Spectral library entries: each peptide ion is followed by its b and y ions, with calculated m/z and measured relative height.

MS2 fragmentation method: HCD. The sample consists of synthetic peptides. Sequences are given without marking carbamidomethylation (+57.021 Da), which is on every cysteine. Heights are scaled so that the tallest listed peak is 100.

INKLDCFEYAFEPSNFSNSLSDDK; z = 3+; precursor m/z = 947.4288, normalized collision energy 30
[147.113, 7%] (y1),
[228.134, 7%] (b2),
[262.140, 18%] (y2),
[356.229, 6%] (b3),
[377.167, 11%] (y3),
[464.199, 29%] (y4),
[469.313, 6%] (b4),
[510.745, 4%] (b8^2+),
[577.283, 13%] (y5),
[584.340, 9%] (b5),
[592.276, 8%] (b9^2+),
[627.795, 5%] (b10^2+),
[655.797, 71%] (y12^2+),
[664.315, 20%] (y6),
[701.329, 2%] (b11^2+),
[744.371, 8%] (b6),
[778.358, 17%] (y7),
[829.371, 2%] (y15^2+),
[865.390, 43%] (y8),
[891.439, 7%] (b7),
[1012.458, 24%] (y9),
[1020.482, 21%] (b8),
[1126.501, 18%] (y10),
[1183.545, 11%] (b9),
[1213.533, 23%] (y11),
[1254.582, 23%] (b10),
[1310.586, 100%] (y12),
[1401.651, 8%] (b11),
[1439.629, 8%] (y13),
[1530.693, 13%] (b12),
[1586.697, 5%] (y14),
[1657.734, 3%] (y15)

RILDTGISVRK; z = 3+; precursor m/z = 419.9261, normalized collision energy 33
[147.113, 3%] (y1),
[192.142, 1%] (b3^2+),
[201.645, 1%] (y3^2+),
[245.161, 8%] (y4^2+),
[249.655, 1%] (b4^2+),
[270.192, 9%] (b2),
[300.179, 1%] (b5^2+),
[301.703, 3%] (y5^2+),
[303.214, 4%] (y2),
[330.214, 3%] (y6^2+),
[380.737, 3%] (y7^2+),
[383.277, 15%] (b3),
[402.282, 11%] (y3),
[428.748, 1%] (b8^2+),
[489.314, 100%] (y4),
[498.303, 51%] (b4),
[551.335, 1%] (y10^2+),
[556.333, 1%] (b10^2+),
[599.351, 6%] (b5),
[602.398, 14%] (y5),
[656.373, 60%] (b6),
[659.420, 16%] (y6),
[760.468, 2%] (y7),
[769.457, 2%] (b7),
[856.489, 1%] (b8),
[875.495, 1%] (y8)

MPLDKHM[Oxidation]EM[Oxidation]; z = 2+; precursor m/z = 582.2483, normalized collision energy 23
[166.053, 37%] (y1),
[229.101, 9%] (b2),
[342.185, 14%] (b3),
[442.131, 8%] (y3),
[457.212, 9%] (b4),
[468.202, 16%] (y7^2+),
[499.725, 37%] (b8^2+),
[516.728, 100%] (y8^2+),
[707.285, 12%] (y5),
[722.365, 43%] (b6),
[822.312, 15%] (y6),
[869.401, 10%] (b7),
[935.396, 20%] (y7),
[998.443, 18%] (b8),
[1032.449, 30%] (y8)

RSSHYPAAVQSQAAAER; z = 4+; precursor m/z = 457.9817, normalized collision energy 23
[175.119, 6%] (y1),
[223.622, 4%] (y4^2+),
[234.619, 3%] (b4^2+),
[259.140, 5%] (y5^2+),
[304.162, 7%] (y2),
[316.151, 10%] (b5^2+),
[323.169, 3%] (y6^2+),
[323.835, 3%] (b9^3+),
[364.677, 1%] (b6^2+),
[366.521, 19%] (b10^3+),
[366.685, 4%] (y7^2+),
[375.199, 32%] (y3),
[395.532, 15%] (b11^3+),
[400.196, 14%] (b7^2+),
[435.714, 92%] (b8^2+),
[438.218, 3%] (b12^3+),
[446.236, 66%] (y4),
[461.897, 10%] (b13^3+),
[468.231, 14%] (b4),
[485.249, 79%] (b9^2+),
[517.273, 100%] (y5),
[549.278, 64%] (b10^2+),
[592.794, 20%] (b11^2+),
[599.812, 4%] (y12^2+),
[631.295, 19%] (b5),
[645.331, 13%] (y6),
[656.823, 12%] (b12^2+),
[692.342, 4%] (b13^2+),
[732.363, 21%] (y7),
[799.385, 1%] (b7),
[860.422, 1%] (y8),
[870.422, 6%] (b8),
[969.490, 7%] (b9)

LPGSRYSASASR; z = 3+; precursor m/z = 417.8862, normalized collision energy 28
[175.119, 1%] (y1),
[210.614, 1%] (y4^2+),
[211.144, 1%] (b2),
[262.151, 1%] (y2),
[333.188, 1%] (y3),
[416.719, 1%] (b8^2+),
[420.220, 3%] (y4),
[449.230, 1%] (y8^2+),
[491.257, 1%] (y5),
[492.746, 5%] (y9^2+),
[521.257, 65%] (y10^2+),
[569.784, 100%] (y11^2+),
[578.289, 1%] (y6),
[741.353, 1%] (y7)

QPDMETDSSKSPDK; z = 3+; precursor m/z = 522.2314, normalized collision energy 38
[147.113, 100%] (y1),
[226.119, 22%] (b2),
[359.193, 48%] (y3),
[374.695, 19%] (y7^2+),
[446.225, 54%] (y4),
[482.733, 24%] (y9^2+),
[574.320, 19%] (y5),
[748.384, 39%] (y7),
[863.411, 28%] (y8),
[964.458, 19%] (y9),
[1093.501, 15%] (y10)

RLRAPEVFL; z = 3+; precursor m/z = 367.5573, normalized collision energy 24
[132.102, 21%] (y1),
[213.650, 1%] (b3^2+),
[249.169, 1%] (b4^2+),
[279.170, 5%] (y2),
[297.695, 1%] (b5^2+),
[362.217, 50%] (b6^2+),
[411.751, 72%] (b7^2+),
[426.294, 1%] (b3),
[485.285, 100%] (b8^2+),
[497.331, 1%] (b4),
[723.426, 1%] (b6),
[822.494, 2%] (b7)